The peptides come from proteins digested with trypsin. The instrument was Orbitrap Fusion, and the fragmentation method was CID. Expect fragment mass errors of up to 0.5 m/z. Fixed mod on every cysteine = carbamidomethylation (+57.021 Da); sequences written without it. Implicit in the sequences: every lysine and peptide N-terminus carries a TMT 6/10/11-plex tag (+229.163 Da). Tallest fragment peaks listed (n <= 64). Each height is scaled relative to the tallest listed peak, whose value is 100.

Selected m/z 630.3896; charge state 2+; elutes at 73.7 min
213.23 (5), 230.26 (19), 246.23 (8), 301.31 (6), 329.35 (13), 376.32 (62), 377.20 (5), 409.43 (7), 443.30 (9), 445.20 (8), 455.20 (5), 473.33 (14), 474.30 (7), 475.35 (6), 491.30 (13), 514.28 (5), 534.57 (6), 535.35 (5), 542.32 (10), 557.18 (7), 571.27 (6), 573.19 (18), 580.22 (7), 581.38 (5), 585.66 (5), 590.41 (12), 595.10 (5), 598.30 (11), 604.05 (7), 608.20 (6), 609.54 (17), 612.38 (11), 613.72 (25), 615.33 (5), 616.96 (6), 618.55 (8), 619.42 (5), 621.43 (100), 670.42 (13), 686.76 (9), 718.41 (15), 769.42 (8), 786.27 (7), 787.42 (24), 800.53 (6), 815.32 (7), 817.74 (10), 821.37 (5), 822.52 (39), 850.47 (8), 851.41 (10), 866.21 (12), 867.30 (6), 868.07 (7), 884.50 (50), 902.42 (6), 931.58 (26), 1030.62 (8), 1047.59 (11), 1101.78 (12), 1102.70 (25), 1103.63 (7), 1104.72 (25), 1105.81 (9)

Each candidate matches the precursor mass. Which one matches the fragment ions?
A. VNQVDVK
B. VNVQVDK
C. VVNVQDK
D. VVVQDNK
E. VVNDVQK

Candidate B. Matched b and y ions per candidate: 11 for A, 13 for B, 9 for C, 4 for D and 6 for E.

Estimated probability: 0.99
Annotation:
parent-H2O(2+) 621.43
y1 376.32
b6 884.50
y6 931.58
y4 718.41
y2-H2O 473.33
b1 329.35
y2 491.30
b4 670.42
y3 590.41
b3 542.32
b2 443.30
b5 769.42
y5(2+) 409.43
a1 301.31
y5-NH3 800.53
y1+i 377.20
a3 514.28